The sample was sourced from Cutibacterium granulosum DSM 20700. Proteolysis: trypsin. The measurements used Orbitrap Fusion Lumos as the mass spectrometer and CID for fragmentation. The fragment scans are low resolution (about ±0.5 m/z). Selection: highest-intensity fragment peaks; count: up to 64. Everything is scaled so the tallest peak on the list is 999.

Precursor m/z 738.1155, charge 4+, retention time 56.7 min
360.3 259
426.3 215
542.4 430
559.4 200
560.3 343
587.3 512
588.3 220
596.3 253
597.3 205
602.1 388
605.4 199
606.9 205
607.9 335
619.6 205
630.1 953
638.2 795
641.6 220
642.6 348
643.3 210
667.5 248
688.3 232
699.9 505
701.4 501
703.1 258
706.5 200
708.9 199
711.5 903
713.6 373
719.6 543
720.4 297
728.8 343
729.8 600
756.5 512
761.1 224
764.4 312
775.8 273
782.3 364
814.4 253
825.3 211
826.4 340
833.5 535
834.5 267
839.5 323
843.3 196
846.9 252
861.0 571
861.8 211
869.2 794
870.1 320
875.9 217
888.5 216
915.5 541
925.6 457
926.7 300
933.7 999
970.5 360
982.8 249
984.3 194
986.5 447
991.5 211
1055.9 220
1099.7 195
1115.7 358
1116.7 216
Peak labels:
ion	m/z
b4	426.3
b11^2	542.4
b6	596.3
b12^2	606.9
b13^2	642.6
b7	667.5
b14^2	699.9
b15^2	756.5
y14^2	775.8
b8	782.3
y15^2	833.5
b9	839.5
y16^2	869.2
y17^2	933.7
b10	970.5
y19^2	1055.9
Peptide candidates: {"RLGVIGAN[+0.9840]GMIEADIYGNVNSTHVM[+15.9949]GSR via the M+1 peak": "high, 85%", "other": "very low, 15%"}
Modified residues: deamidation on N8 and oxidation on M25
Formula: C123H202N38O42S2
Monoisotopic mass: 2947.4280 Da
Bonds covered: 11 of 27
Precursor neutral mass: 2948.433 Da (M+1 peak)
Residues whose order the peaks leave open: R1-V4, I5-G6, Y16-R28